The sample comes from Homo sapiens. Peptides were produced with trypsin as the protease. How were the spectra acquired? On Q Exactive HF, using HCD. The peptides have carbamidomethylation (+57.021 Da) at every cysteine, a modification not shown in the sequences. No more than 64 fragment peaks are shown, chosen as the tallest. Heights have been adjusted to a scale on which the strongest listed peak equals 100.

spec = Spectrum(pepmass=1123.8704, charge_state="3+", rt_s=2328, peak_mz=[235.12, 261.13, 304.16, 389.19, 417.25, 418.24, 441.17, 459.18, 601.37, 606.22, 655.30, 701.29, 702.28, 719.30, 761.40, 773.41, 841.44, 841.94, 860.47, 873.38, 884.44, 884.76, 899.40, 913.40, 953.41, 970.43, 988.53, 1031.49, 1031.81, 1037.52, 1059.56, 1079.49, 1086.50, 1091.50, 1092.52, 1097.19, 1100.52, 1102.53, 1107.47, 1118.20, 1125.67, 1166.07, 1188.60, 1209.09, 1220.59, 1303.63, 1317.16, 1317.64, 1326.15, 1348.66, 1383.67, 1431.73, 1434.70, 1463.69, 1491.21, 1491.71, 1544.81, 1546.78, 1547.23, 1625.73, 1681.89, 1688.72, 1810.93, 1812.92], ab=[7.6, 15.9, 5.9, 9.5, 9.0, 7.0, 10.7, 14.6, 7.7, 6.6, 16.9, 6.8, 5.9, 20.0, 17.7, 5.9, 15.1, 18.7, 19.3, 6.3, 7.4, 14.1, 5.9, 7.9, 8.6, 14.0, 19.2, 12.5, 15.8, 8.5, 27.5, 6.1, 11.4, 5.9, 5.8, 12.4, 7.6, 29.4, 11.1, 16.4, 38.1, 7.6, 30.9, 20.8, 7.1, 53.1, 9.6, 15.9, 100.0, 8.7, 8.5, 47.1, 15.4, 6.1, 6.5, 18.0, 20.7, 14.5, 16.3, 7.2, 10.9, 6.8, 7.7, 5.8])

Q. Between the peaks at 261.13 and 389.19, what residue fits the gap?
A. The match is glutamine (Q): gap 128.06, residue mass 128.06.

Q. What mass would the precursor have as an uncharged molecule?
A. Applying (m/z − 1.00728) × 3 yields 3368.589 Da.

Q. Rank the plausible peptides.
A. IM(+15.99)QNTDPHSQEYVEHLKDEAQVCAIIER [0.99]

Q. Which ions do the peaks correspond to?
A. y22++ (1326.15); y11 (1303.63); y12 (1431.73); y10 (1188.60); precursor-CH4SO+++ (1102.53); y9 (1059.56); y20++ (1209.09); y13 (1544.81); b6 (719.30); y7 (860.47); y8 (988.53); y14++ 13C (841.94); y25++ 13C (1491.71); y6 (761.40); b6-CH4SO (655.30); y22-NH3++ (1317.64); b2 (261.13); y14++ (841.44); internal-QNTD (459.18); y22-H2O++ (1317.16); b3 (389.19); y3 (417.25); b8 (953.41); y23++ (1383.67); b15++ (913.40); y15 (1810.93); y5 (601.37); internal-PH (235.12); b14 (1688.72); b6-H2O (701.29); y25++ (1491.21); y2 (304.16); b18++ (1091.50); b6-NH3 (702.28)

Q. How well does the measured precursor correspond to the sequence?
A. Calc. m/z 1123.8661, error +3.8 ppm.